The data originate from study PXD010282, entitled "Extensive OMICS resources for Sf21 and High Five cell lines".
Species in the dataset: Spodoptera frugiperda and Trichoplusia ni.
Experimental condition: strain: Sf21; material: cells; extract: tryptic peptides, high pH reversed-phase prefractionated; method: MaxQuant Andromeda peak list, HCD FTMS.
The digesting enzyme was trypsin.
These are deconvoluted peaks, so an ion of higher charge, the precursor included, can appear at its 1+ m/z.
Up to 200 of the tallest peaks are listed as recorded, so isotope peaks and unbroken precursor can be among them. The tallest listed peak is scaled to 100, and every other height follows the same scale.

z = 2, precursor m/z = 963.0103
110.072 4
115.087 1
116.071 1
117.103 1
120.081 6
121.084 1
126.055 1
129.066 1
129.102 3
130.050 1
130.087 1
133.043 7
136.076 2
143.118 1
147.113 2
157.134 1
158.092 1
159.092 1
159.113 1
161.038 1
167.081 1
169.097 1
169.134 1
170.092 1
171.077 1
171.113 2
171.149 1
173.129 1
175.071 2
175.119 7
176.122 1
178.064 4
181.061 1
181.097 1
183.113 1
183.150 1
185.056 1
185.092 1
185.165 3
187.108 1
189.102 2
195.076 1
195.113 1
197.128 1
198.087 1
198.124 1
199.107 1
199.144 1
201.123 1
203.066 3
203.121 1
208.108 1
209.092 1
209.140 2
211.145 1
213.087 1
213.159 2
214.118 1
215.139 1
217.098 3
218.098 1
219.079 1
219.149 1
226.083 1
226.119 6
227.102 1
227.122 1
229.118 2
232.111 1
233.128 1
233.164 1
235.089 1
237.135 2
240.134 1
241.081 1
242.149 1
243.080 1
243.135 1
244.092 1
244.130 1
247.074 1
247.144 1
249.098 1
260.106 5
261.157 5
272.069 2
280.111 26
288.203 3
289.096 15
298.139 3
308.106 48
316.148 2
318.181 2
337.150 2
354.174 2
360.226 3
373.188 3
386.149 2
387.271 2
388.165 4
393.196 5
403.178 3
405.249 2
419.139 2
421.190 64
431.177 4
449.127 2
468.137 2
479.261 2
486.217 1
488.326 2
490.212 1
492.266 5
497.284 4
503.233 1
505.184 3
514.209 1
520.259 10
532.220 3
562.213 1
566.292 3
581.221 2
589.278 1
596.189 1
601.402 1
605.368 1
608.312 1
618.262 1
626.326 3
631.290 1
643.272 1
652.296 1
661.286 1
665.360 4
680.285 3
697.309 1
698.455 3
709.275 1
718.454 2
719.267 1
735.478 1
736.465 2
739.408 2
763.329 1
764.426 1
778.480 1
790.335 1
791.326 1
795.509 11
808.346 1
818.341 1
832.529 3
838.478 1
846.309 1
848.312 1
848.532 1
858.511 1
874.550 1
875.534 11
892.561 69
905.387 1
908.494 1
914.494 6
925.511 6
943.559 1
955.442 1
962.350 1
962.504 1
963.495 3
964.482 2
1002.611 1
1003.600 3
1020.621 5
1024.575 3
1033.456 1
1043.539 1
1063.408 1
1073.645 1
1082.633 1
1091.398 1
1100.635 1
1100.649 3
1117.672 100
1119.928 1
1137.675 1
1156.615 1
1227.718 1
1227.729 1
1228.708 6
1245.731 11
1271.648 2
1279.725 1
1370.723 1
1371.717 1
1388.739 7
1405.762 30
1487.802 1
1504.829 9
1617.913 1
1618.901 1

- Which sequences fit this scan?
  C[Carbamidomethyl]FLVC[Carbamidomethyl]QPQPPPLTVLR
Chance of being right: 0.99

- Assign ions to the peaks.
  1117.672 is y10, 892.561 is y8, 421.190 is b3, 308.106 is b2, 1405.762 is y12, 280.111 is a2, 289.096 is internal-C[Carbamidomethyl]Q, 1245.731 is y11, 875.534 is y8-NH3, 795.509 is y7, 520.259 is b4, 1504.829 is y13, 175.119 is y1, 133.043 is a1, 1388.739 is y12-NH3, 1228.708 is y11-NH3, 226.119 is internal-QP, 120.081 is imm(F), 261.157 is internal-FL, 393.196 is a3, 1020.621 is y9, 492.266 is a4, 260.106 is internal-VC[Carbamidomethyl], 388.165 is internal-VC[Carbamidomethyl]Q, 698.455 is y6, 288.203 is y2, 373.188 is internal-LVC[Carbamidomethyl], 1100.649 is y10-NH3, 403.178 is b3-H2O, 360.226 is internal-FLV, 1003.600 is y9-NH3, 680.285 is b5, 185.165 is internal-LV-CO, 387.271 is y3, 213.159 is internal-LV, 405.249 is internal-PPPL, 386.149 is internal-C[Carbamidomethyl]QP, 605.368 is internal-PPPLTV, 778.480 is y7-NH3, 514.209 is internal-C[Carbamidomethyl]QPQ, 201.123 is internal-TV, 1227.718 is y11-H2O, 808.346 is b6, 198.124 is internal-QP-CO, 173.129 is internal-TV-CO, 652.296 is a5, 211.145 is internal-PL, 1487.802 is y13-NH3, 233.164 is internal-FL-CO, 183.150 is internal-PL-CO, 215.139 is internal-LT, 791.326 is b6-NH3, 197.128 is internal-LT-H2O, 1617.913 is y14, 232.111 is internal-VC[Carbamidomethyl]-CO, 601.402 is y5, 227.122 is internal-QP isotope, 158.092 is y1-NH3, 1033.456 is b8, 183.113 is internal-TV-H2O, 1002.611 is y9-H2O, 874.550 is y8-H2O, 195.113 is internal-PP, 121.084 is imm(F) isotope, 790.335 is b6-H2O, 176.122 is y1 isotope